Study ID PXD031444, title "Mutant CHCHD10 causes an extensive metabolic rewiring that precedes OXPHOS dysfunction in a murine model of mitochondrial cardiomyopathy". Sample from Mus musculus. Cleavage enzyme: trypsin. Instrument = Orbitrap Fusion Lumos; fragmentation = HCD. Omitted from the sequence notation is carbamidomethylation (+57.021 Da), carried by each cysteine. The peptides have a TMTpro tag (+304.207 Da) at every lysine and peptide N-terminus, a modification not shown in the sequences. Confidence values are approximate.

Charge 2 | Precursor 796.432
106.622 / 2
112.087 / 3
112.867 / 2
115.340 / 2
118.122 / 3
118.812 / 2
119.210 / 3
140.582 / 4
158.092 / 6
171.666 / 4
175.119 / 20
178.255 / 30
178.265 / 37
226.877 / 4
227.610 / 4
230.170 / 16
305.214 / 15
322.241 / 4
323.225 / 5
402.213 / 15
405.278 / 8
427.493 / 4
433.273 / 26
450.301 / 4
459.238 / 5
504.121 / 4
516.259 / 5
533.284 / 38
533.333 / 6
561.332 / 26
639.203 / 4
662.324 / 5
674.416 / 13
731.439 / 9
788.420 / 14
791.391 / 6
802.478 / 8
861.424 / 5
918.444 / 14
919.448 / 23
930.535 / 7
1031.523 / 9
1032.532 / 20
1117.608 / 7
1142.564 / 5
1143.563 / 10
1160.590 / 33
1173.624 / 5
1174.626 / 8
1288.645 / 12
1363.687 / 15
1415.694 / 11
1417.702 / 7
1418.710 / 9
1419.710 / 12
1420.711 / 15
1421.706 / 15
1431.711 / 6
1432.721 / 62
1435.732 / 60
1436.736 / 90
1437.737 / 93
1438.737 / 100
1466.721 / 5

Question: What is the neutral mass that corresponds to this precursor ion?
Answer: The expression (m/z − 1.00728) × 2 evaluates to 1590.849 Da.

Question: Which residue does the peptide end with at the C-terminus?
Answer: Arginine, written R.

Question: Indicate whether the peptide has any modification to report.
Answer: None.

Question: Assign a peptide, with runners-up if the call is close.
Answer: QQIGAQEGGPFR (99%)

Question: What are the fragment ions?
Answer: imm. R-NH3 = 112.087 | y1-NH3 = 158.092 | y1 = 175.119 | tag ion = 305.214 | y3-NH3 = 402.213 | a1 = 405.278 | b1 = 433.273 | y4-NH3 = 459.238 | y5 = 533.284 | a2 = 533.333 | b2 = 561.332 | y6 = 662.324 | b3 = 674.416 | b4 = 731.439 | b5 = 802.478 | y8 = 861.424 | y9 = 918.444 | b6 = 930.535 | y10 = 1031.523 | y11-NH3 = 1142.564 | b9 = 1173.624

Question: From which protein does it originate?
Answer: Large ribosomal subunit protein bL32m (Mrpl32, Q9DCI9), residues 138 to 149.

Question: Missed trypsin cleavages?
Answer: None present.

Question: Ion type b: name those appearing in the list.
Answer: b1, b2, b3, b4, b5, b6 and b9.